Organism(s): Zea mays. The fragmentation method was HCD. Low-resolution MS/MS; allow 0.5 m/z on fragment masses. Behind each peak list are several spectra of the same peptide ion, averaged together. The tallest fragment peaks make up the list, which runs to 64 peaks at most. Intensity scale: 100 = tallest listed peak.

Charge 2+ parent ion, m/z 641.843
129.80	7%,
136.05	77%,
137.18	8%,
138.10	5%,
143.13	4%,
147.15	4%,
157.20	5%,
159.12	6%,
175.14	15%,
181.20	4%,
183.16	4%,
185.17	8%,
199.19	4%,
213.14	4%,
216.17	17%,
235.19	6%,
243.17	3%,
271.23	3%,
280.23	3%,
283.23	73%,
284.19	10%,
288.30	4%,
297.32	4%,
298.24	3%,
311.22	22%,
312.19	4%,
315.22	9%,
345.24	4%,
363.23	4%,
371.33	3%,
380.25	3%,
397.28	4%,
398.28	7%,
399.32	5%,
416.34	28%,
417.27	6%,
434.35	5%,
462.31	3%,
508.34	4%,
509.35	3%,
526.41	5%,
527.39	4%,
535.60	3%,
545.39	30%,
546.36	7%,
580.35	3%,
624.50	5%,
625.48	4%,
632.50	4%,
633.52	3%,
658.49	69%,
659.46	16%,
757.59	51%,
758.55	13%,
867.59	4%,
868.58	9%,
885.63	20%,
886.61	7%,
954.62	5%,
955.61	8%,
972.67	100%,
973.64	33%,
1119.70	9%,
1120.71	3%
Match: YFSQVIEGALR
Estimated confidence: 0.99
Could also be: nothing close
Molecular formula: C59H91N15O17; Theoretical neutral mass: 1281.6717 Da; Share of listed intensity explained: 68%; Bonds covered: 9 of 10
Annotation: 175.14 = y1, 288.30 = y2, 416.34 = y4, 545.39 = y5, 658.49 = y6, 757.59 = y7, 885.63 = y8, 972.67 = y9, 1119.70 = y10, 311.22 = b2, 398.28 = b3, 526.41 = b4, 157.20 = y1-H2O, 271.23 = y2-NH3, 868.58 = y8-NH3, 954.62 = y9-H2O, 955.61 = y9-NH3, 380.25 = b3-H2O, 508.34 = b4-H2O, 283.23 = a2, 417.27 = y4 M+1, 546.36 = y5 M+1, 659.46 = y6 M+1, 758.55 = y7 M+1, 886.61 = y8 M+1, 973.64 = y9 M+1, 1120.71 = y10 M+1